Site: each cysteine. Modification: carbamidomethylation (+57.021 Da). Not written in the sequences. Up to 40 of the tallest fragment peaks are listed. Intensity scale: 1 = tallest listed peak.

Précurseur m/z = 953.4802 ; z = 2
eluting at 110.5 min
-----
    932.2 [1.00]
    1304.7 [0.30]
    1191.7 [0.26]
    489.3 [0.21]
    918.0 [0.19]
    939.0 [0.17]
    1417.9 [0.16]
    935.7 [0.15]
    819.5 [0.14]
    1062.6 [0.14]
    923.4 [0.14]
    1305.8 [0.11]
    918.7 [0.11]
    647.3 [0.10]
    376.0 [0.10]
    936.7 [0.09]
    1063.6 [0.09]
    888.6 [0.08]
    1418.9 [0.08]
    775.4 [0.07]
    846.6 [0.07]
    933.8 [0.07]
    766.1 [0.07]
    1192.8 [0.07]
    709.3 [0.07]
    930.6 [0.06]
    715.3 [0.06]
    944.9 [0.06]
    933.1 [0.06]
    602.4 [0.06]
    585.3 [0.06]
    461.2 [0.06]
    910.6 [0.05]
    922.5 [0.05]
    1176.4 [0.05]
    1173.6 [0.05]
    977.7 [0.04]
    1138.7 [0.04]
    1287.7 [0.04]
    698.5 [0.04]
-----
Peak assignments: 647.3 [y5]; 775.4 [y6]; 846.6 [y7]; 1062.6 [y9]; 1191.7 [y10]; 1304.7 [y11]; 1417.9 [y12]; 766.1 [y13(2+)]; 888.6 [y15(2+)]; 376.0 [b3]; 602.4 [b5]; 715.3 [b6]; 930.6 [y8-NH3]; 1173.6 [y10-H2O]; 1287.7 [y11-NH3]; 585.3 [b5-NH3]; 698.5 [b6-NH3]; 461.2 [a4]; 489.3 [b4 or y3]; 1063.6 [y9 iso1]; 1192.8 [y10 iso1]; 1305.8 [y11 iso1]; 1418.9 [y12 iso1]
Matches:
1. [Carbamyl]-SMNIILEDTAQGTRWK	fairly high
Molecular formula: C81H132N24O27S
Theoretical neutral mass: 1904.9414 Da
Mass error: +2.3 ppm
Cleavages seen: 9 of 15
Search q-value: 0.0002
Protein match: Cysteine--tRNA ligase (cysS, Q06752)
Protein's organism: Bacillus subtilis
Residues whose order the peaks leave open: M2-N3, D8-T9, G12-K16

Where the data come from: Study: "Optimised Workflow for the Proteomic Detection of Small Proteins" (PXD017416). Species sampled: Bacillus subtilis subsp. subtilis str. 168. Recorded for this sample: strain: 168 trp+; material: cells; extract: Lys-C digest; method: LTQ Orbitrap Elite, CID. Peptide fragmentation: CID. Fragment masses are of low resolution, good to about 0.5 m/z.